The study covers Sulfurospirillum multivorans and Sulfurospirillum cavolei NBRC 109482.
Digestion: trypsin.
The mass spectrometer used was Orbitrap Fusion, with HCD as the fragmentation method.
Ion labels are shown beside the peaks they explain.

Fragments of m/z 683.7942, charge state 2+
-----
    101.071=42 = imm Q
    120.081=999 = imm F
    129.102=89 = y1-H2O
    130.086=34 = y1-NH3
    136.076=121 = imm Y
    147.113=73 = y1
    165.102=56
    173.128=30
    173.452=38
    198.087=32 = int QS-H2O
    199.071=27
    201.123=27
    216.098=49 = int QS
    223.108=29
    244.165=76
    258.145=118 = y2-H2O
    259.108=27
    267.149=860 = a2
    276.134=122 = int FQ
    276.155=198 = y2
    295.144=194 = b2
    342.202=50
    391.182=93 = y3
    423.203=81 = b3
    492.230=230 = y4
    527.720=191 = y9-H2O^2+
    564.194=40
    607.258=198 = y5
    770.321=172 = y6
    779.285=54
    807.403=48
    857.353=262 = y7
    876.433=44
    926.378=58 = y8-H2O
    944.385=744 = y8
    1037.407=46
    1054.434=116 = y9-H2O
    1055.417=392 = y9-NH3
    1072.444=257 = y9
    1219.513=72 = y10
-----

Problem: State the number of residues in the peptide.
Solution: Number of residues: 11.

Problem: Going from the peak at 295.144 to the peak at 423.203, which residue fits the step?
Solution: The step is 128.059; glutamine (Q) has residue mass 128.059 and matches it.

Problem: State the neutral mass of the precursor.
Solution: From (m/z − 1.00728) × 2 we get 1365.574 Da.

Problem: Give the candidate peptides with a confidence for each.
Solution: FFQSSYDTDEK - 99%

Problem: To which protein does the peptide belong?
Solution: NAD(FAD)-utilizing dehydrogenase (CFH80_03990, A0A2D3W881, Sulfurospirillum cavolei), residues 276 to 286; the same sequence is also encoded elsewhere (other genes: 2).